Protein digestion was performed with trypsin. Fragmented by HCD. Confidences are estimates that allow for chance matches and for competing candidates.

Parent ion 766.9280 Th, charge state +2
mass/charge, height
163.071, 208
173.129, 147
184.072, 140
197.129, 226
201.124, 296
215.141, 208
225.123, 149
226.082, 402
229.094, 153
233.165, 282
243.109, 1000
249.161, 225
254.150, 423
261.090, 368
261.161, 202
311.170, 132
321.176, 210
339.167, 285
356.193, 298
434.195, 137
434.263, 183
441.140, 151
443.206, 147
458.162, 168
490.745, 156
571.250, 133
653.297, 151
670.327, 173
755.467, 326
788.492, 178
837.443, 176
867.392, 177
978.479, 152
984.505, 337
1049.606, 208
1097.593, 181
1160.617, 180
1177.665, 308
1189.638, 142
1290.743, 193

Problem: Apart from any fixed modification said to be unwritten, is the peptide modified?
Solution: No, none to report.

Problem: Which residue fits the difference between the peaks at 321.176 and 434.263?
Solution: Observed 113.087, residue mass 113.084, matched to leucine or isoleucine (L/I).

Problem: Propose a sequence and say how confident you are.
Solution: NQIQNFLQIISSK
Confidence: 99%

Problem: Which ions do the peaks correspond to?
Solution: 321.176 (y3), 434.263 (y4), 788.492 (y7), 1049.606 (y9), 1177.665 (y10), 1290.743 (y11), 243.109 (b2), 356.193 (b3), 1160.617 (y10-NH3), 226.082 (b2-NH3), 339.167 (b3-NH3)

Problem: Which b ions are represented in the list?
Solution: b2 and b3.

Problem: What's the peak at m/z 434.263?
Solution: The peak at m/z 434.263 is assigned to y4, which represents the last 4 residues (ISSK), charge 1+.

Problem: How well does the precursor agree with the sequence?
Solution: The error is +3.7 ppm, given a calculated m/z of 766.9252.